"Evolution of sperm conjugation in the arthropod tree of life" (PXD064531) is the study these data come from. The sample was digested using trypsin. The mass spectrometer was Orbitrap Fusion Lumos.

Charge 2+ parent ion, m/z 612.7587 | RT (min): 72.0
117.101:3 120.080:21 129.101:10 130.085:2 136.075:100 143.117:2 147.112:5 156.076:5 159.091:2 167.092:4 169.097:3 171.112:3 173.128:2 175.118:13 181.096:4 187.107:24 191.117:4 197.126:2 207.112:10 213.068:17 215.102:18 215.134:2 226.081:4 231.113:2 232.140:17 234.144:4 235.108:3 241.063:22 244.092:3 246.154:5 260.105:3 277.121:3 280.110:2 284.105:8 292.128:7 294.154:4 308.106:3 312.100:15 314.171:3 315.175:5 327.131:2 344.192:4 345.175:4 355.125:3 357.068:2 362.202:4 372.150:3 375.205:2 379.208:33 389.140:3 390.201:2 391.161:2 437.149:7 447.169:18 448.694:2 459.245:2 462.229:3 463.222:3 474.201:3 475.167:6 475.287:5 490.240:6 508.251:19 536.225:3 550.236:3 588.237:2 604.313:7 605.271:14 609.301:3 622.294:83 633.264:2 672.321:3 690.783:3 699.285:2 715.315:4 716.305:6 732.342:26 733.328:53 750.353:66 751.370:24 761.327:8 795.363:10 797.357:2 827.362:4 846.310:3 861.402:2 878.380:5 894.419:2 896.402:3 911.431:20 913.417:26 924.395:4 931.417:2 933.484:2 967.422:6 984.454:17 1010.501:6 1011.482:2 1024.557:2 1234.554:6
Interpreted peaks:
136.075 imm Y
622.294 y5
750.353 y6
733.328 y6-NH3
379.208 y3
732.342 y6-H2O
913.417 y7
241.063 b2
120.080 imm F
508.251 y4
447.169 a4
232.140 y2
984.454 y8
213.068 a2
312.100 b3
605.271 y5-NH3
175.118 y1
207.112 internal AY-CO
284.105 a3
292.128 internal YQ
475.167 b4
490.240 y4-H2O
967.422 y8-NH3
226.081 internal NE-H2O
372.150 internal QNE
846.310 b7
244.092 internal NE
235.108 internal AY
169.097 internal PA
448.694 y7-NH3++
391.161 internal NEF
What it could be:
* C[Pyro-carbamidomethyl]PAYQNEFGR (0.75)
* anything else (0.25)
Neutral mass: 1223.503 Da